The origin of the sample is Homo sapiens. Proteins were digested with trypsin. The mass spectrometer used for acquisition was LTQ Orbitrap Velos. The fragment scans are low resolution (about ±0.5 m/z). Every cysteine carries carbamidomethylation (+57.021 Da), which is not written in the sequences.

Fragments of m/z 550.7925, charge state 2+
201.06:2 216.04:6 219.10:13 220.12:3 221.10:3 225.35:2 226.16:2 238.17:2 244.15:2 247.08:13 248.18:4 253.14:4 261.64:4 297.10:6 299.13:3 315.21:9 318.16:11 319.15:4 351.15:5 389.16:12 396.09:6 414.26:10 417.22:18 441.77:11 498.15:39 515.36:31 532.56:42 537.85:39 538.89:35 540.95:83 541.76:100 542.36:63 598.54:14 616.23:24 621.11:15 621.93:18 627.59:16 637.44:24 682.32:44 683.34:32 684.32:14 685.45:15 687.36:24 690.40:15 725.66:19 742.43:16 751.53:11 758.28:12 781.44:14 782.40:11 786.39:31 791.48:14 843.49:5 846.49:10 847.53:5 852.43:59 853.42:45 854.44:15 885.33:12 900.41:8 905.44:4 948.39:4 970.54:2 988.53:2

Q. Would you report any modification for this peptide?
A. Yes: a heavy SILAC label on R11.

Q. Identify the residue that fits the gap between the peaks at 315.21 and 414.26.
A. The difference is 99.05, which corresponds to valine (V), residue mass 99.07.

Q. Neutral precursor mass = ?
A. Subtract 1.00728 from the m/z and multiply the result by 2: 1099.570 Da.

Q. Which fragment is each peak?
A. 238.17 y2 +GR[Label:13C(6)], 515.36 y5 +GGY, 616.23 y6 +T, 687.36 y7 +A, 786.39 y8 +V, 885.33 y9 +V, 216.04 b2 +NT, 315.21 b3 +V, 414.26 b4 +V, 221.10 y2-NH3, 297.10 b3-H2O, 396.09 b4-H2O, 682.32 b8-H2O, 846.49 b9-NH3, 541.76 parent-H2O++, 847.53 b9-NH3 M+1

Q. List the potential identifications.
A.
1. NTVVATGGYGR[Label:13C(6)], probability 0.99

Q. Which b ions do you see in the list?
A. b2, b3 and b4.

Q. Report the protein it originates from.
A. Succinate dehydrogenase [ubiquinone] flavoprotein subunit, mitochondrial (SDHA, P31040), residues 251 to 261.